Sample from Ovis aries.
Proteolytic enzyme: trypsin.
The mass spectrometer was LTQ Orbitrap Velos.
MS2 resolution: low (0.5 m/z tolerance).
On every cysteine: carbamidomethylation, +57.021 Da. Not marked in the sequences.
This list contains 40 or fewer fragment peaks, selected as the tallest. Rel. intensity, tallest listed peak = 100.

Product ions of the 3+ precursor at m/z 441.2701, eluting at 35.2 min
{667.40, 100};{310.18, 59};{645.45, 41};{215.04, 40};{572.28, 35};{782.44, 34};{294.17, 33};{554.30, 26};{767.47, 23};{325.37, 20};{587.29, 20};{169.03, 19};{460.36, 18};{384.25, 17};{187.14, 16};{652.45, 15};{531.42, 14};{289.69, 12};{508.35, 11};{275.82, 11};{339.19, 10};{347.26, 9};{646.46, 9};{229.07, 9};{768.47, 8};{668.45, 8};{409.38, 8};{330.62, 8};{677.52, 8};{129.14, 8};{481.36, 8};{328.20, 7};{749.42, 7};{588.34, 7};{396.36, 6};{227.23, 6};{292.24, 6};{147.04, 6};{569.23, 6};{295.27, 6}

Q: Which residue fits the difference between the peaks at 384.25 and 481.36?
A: Observed 97.11, residue mass 97.05, matched to proline (P).

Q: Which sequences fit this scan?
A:
1. LRNPPVNAISIK (99%)

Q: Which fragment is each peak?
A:
y1: 147.04
y3: 347.26
y4: 460.36
y5: 531.42
y6: 645.45
b3: 384.25
b4: 481.36
b5++: 289.69
b6: 677.52
b6++: 339.19
b7++: 396.36
y1-H2O: 129.14
y6 iso1: 646.46

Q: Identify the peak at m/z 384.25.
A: The signal at m/z 384.25 corresponds to b3, namely the first 3 residues (LRN), charge 1+.

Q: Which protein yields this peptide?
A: Enoyl-CoA hydratase and 3-hydroxyacyl CoA dehydrogenase (EHHADH, A0AC11ARK8), residues 16 to 27.